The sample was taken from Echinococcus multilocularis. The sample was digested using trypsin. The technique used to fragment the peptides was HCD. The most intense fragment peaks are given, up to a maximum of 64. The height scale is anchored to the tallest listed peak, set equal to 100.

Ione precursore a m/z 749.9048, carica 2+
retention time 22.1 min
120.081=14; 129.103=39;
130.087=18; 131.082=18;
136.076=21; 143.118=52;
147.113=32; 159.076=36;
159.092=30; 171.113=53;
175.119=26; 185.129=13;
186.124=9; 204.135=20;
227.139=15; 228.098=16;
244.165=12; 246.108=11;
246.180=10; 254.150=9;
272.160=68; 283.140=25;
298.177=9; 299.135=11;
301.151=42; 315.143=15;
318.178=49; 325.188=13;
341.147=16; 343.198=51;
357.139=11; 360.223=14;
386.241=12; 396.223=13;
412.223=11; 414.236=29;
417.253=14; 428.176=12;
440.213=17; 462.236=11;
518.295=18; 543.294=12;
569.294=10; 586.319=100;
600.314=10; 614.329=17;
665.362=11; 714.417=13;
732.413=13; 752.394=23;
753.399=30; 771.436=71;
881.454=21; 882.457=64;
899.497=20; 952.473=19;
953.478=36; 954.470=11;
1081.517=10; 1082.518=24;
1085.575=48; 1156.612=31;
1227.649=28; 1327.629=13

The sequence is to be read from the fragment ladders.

The precursor at m/z 749.9048 with charge 2+ has a neutral mass of 1497.795 Da.

y ladder, read from the C-terminal end, beginning with water plus a proton (19.018):
y1 147.113: +128.095 = K
y2 246.180: +99.067 = V
y3 360.223: +114.043 = N
y5 586.319: +226.096 = maybe E + P; order not shown
y6 714.417: +128.098 = K
y7 771.436: +57.019 = G
y8 899.497: +128.061 = Q
y9 1085.575: +186.078 = W
y10 1156.612: +71.037 = A
y11 1227.649: +71.037 = A
Delta (MH+ - last y): 271.15 = a stretch that the mass alone does not identify

Beginning at a proton (1.007), read the b ions from the N-terminus:
b2 159.076: +158.069 = maybe A + S, or G + T; order not shown
b3 272.160: +113.084 = L/I
b4 343.198: +71.038 = A
b5 414.236: +71.038 = A
b6 600.314: +186.078 = W

What the steps support is [158.069]LAAWQGK[226.096]NVK; they leave the rest open. L stands for leucine or isoleucine, which have the same mass.

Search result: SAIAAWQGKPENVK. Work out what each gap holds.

SA weighs 158.069, for the gap of 158.069.
PE weighs 226.095, for the gap of 226.096.
Peptide mass: 1497.794 Da (calculated).

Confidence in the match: 0.99
Interpreted peaks:
129.103: y1-H2O+
130.087: y1-NH3+
131.082: a2+
147.113: y1+
159.076: b2+
159.092: W immonium
185.129: internal AI
186.124: internal GK
244.165: a3+
246.180: y2+
254.150: b3-H2O+
272.160: b3+
315.143: internal WQ
325.188: b4-H2O+
341.147: internal PEN
343.198: b4+
360.223: y3+
386.241: a5+
396.223: b5-H2O+
412.223: internal GKPE
414.236: b5+
440.213: internal PENV
543.294: y9++
569.294: y5-NH3+
586.319: y5+
600.314: b6+
614.329: y11++
714.417: y6+
771.436: y7+
899.497: y8+
1085.575: y9+
1156.612: y10+
1227.649: y11+